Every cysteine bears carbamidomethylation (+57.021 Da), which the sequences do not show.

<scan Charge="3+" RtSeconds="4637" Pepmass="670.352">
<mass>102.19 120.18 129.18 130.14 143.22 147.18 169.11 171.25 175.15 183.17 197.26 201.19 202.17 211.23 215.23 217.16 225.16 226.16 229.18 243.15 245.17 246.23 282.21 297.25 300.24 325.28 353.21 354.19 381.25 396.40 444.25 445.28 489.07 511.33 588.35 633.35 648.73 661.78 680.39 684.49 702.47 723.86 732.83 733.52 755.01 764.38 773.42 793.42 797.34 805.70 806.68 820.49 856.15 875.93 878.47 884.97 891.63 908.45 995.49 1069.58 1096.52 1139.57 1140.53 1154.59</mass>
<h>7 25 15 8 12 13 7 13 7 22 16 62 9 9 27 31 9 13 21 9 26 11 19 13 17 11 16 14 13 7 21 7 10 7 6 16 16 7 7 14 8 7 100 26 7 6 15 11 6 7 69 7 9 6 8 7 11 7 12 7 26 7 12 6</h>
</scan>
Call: EVAVFPAGVADKYW[Dioxidation]PTVK
Match confidence: 0.50
Other possibilities: other [0.50]
Assignments:
- a1, 102.19
- immonium F, 120.18
- y1-H2O, 129.18
- y1, 147.18
- a2, 201.19
- b2-H2O, 211.23
- b2, 229.18
- b3-H2O, 282.21
- b3, 300.24
- b4-H2O, 381.25
- y4, 444.25
- y4 isotope, 445.28
- y11(2+), 648.73
- y13(2+), 732.83
- y9, 1139.57

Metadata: The sample analysed here came from Salmonella phage SPN3US. Sample conditions: material: cells; medium: M9CA medium with glucose. The proteins had been digested by trypsin. MS instrument: Orbitrap Fusion Lumos. Fragment tolerance: 0.5 m/z.